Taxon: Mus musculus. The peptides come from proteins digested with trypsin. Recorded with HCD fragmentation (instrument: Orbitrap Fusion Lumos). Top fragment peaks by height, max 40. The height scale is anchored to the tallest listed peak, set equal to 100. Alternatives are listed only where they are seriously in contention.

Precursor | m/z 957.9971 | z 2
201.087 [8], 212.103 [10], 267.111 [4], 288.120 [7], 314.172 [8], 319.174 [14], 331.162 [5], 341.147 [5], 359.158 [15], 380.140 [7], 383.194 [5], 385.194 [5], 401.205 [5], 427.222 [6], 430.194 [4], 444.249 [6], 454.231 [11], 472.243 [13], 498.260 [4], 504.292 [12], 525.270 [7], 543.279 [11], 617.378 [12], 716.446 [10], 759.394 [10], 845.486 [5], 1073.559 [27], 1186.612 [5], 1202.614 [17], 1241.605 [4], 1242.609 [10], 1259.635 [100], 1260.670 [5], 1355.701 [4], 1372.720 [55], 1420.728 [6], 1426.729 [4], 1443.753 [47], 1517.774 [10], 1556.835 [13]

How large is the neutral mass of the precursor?
It is 1913.980 Da, since (m/z − 1.00728) × 2 gives that value.

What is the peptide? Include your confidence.
ASAELALGENNEVLK[Carbamidomethyl]SGR [high, 90%]

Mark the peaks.
201.09 -> internal AE; 212.10 -> b3-H2O; 288.12 -> internal SAE; 314.17 -> internal AEL; 319.17 -> y3; 331.16 -> a4; 341.15 -> b4-H2O; 359.16 -> b4; 401.21 -> internal SAEL; 444.25 -> a5; 454.23 -> b5-H2O; 472.24 -> b5; 504.29 -> y4; 525.27 -> b6-H2O; 543.28 -> b6; 617.38 -> y5; 716.45 -> y6; 845.49 -> y7; 1073.56 -> y9; 1202.61 -> y10; 1242.61 -> y11-NH3; 1259.64 -> y11; 1355.70 -> y12-NH3; 1372.72 -> y12; 1426.73 -> y13-NH3; 1443.75 -> y13; 1556.84 -> y14

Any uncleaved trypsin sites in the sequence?
No.